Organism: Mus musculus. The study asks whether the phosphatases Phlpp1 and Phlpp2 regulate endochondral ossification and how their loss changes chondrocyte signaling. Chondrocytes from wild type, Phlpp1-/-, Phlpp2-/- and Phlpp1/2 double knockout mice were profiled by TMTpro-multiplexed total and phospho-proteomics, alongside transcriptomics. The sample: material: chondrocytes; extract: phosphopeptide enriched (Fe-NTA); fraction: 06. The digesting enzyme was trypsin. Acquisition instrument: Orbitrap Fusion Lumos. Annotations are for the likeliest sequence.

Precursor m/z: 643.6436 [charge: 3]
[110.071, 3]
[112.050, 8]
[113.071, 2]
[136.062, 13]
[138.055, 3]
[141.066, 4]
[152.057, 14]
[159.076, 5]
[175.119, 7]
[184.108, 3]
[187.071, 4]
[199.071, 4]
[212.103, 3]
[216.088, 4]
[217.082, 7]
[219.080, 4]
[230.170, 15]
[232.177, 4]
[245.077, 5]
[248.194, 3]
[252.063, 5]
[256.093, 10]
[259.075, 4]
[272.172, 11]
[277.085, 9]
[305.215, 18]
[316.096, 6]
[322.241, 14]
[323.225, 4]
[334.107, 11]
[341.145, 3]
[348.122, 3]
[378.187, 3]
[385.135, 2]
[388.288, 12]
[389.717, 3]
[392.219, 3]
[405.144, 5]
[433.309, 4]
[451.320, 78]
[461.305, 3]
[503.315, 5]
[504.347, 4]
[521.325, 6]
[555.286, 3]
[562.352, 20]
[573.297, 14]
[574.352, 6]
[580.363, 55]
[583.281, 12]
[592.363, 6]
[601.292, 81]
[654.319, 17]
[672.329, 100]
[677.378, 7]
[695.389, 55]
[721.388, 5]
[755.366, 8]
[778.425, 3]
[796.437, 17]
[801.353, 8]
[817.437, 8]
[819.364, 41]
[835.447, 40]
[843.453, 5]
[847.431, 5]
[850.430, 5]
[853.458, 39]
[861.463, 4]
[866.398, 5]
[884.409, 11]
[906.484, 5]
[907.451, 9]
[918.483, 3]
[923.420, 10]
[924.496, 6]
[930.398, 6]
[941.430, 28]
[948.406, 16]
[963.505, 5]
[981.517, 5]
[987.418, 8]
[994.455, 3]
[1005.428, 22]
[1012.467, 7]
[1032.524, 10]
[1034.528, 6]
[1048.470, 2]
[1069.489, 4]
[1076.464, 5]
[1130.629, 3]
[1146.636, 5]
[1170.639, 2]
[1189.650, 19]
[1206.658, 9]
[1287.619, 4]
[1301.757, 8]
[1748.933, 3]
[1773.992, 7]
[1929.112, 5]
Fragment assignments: 451.320 y1; 580.363 y2; 562.352 y2-18; 305.215 intact tag; 796.437 y4; 334.107 b3; 277.085 b2; 987.418 b6-17; 316.096 b3-18; 433.309 y1-18; 259.075 b2-18; 1069.489 b7-64; 778.425 y4-18; 389.717 y4-18^2
Possible peptides:
#1 (ac)-M(ox)SGS(ph)K(tmtpro)AESEEK(tmtpro)	fair
#2 (ac)-M(ox)SGSK(tmtpro)AES(ph)EEK(tmtpro)	speculative
Same sequence; the site is what is uncertain.
Species: Mus musculus